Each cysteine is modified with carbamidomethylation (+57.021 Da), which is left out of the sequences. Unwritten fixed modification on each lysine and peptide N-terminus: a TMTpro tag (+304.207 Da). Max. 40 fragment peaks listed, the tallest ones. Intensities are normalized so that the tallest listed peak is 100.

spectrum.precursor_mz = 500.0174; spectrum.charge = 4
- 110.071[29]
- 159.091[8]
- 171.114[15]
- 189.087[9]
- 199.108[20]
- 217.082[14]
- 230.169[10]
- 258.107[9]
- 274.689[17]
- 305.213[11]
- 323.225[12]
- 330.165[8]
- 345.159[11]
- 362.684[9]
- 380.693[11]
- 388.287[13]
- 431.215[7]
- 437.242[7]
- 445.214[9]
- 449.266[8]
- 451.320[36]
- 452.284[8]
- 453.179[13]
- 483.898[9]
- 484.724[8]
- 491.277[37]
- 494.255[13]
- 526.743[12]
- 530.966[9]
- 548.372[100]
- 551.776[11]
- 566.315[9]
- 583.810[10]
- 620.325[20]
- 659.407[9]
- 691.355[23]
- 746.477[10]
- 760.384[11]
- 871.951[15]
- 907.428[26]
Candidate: ADEASELACPTPK (very high)
Modifications: only the fixed ones | Theoretical neutral mass: 1996.0432 Da | Precursor error: -1.4 ppm | Explained intensity: 59% | Bonds covered: 7 of 12 | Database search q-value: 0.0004 | From protein: Fatty acid synthase (FASN, P49327) | Position in protein: 2194-2206 | Stretches of unproven order: A1-D2, S5-E6, L7-C9, P10-T11
Explained peaks: 171.114 internal PT-CO, 189.087 internal SE-CO, 199.108 internal PT, 217.082 internal SE, 274.689 y2++, 305.213 whole tag, 330.165 internal SEL, 345.159 internal LAC, 451.320 y1, 491.277 b2, 548.372 y2, 620.325 b3, 691.355 b4, 746.477 y4, 760.384 b5-H2O, 907.428 b6

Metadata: Sample: Homo sapiens. Sample conditions: run type: fraction series; material: spinal cord tissue; extract: high-pH reversed-phase peptide fraction; fraction: 55. Digestion protease: trypsin. MS instrument: Orbitrap Astral | fragmentation: HCD.